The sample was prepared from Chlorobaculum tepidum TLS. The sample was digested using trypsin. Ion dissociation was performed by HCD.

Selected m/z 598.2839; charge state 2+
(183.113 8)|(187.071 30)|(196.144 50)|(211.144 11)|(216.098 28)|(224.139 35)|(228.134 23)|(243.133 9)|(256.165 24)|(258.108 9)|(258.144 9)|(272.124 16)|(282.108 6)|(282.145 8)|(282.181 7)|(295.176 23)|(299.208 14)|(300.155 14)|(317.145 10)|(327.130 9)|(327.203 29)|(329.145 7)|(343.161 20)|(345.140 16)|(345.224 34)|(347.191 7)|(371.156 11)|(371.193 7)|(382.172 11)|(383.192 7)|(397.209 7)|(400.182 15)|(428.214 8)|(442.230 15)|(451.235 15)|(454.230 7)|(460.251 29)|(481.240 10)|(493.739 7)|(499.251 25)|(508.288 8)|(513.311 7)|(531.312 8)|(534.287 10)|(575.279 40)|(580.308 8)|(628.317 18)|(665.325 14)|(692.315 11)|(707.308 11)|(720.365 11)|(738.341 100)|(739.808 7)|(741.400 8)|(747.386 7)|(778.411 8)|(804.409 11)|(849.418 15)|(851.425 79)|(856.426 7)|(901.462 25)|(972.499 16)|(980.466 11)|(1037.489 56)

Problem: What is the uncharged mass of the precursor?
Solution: Result 1194.553 Da; calc: (m/z − 1.00728) × 2.

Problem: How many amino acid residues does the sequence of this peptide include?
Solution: Peptide length = 11 residues.

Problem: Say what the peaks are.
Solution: 345.224 is y3, 460.251 is y4, 575.279 is y5, 738.341 is y6, 851.425 is y7, 980.466 is y8, 1037.489 is y9, 216.098 is b3, 345.140 is b4, 327.130 is b4-H2O, 317.145 is a4, 258.108 is internal AGE, 282.145 is internal GEL-H2O, 300.155 is internal GEL, 371.193 is internal AGEL

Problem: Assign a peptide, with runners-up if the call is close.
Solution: SAGELYN(+0.98)DAVR
Chance of being right: 99%

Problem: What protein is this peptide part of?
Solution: Chlorosome protein C (csmC, Q46367), residues 91 to 101.